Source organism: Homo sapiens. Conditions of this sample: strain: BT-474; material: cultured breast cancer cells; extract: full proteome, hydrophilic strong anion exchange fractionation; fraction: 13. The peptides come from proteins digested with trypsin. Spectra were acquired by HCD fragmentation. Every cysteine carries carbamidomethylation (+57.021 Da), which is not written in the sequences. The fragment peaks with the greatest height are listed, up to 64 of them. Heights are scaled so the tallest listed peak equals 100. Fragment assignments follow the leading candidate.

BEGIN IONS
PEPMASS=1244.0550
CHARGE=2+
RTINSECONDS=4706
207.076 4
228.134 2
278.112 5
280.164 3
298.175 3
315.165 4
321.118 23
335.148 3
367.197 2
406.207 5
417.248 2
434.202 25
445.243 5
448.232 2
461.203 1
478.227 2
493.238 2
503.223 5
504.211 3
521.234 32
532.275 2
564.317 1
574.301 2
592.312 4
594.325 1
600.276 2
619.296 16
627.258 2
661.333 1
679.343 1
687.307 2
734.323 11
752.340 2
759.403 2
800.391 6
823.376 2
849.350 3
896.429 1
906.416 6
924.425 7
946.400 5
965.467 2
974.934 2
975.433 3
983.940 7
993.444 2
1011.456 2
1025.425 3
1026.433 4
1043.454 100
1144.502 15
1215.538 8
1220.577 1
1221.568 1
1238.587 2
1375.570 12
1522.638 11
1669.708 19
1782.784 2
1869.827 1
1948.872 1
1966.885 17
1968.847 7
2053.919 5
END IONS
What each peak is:
335.148 → y(2)
448.232 → y(3)
619.296 → y(5)
734.323 → y(6)
849.350 → y(7)
946.400 → y(8)
1043.454 → y(9)
1144.502 → y(10)
1215.538 → y(11)
1375.570 → y(12)
1522.638 → y(13)
1669.708 → y(14)
1782.784 → y(15)
1869.827 → y(16)
1966.885 → y(17)
983.940 → y(17)^2
2053.919 → y(18)
207.076 → b(1)
321.118 → b(2)
434.202 → b(3)
521.234 → b(4)
965.467 → b(8)
1026.433 → y(9)-17
1948.872 → y(17)-18
974.934 → y(17)-18^2
975.433 → y(17)-17^2
503.223 → b(4)-18
504.211 → b(4)-17
600.276 → b(5)-18
687.307 → b(6)-18
800.391 → b(7)-18
406.207 → a(3)
493.238 → a(4)
228.134 → internal-NL
280.164 → internal-LSP-18
298.175 → internal-LSP
315.165 → internal-NLS
367.197 → internal-ATPP
445.243 → internal-PSIF
592.312 → internal-PSIFF
752.340 → internal-PSIFFC
Plausible peptides:
#1 (+43.01)-YNLSPSIFFCATPPDDGNLCR (99%)
Modified residues: carbamylation on the N-terminus
Calculated monoisotopic mass: 2486.0995 Da
Organism: Homo sapiens
Measured neutral mass: 2486.095 Da